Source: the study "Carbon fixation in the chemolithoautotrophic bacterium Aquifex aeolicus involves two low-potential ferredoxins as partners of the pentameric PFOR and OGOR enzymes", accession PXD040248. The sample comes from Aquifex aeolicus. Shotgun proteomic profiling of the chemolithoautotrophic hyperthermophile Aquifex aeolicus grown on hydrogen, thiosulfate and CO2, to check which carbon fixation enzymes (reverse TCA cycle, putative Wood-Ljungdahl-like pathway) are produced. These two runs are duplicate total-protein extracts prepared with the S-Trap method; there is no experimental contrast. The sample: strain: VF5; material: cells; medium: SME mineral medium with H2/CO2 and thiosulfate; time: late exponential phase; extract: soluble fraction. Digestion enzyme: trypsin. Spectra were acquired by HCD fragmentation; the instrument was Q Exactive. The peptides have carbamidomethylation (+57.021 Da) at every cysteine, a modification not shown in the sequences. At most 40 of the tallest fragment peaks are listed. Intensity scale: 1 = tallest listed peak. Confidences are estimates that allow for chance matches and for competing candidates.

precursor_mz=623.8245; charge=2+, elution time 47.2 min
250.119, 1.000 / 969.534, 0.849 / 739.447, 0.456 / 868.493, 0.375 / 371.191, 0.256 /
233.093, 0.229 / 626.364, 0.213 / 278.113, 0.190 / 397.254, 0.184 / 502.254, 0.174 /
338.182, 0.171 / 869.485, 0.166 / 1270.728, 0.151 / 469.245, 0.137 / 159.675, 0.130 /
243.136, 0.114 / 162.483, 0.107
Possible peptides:
1. NYTEIQTHIK (99%)
PTMs: none
Mass error: -0.7 ppm
Backbone bonds with an ion: 5 of 9
Neutral mass: 1245.634 Da
Assignments: 243.136: internal-EI, 250.119: a2, 278.113: b2, 371.191: internal-EIQ, 397.254: y3, 626.364: y5, 739.447: y6, 868.493: y7, 969.534: y8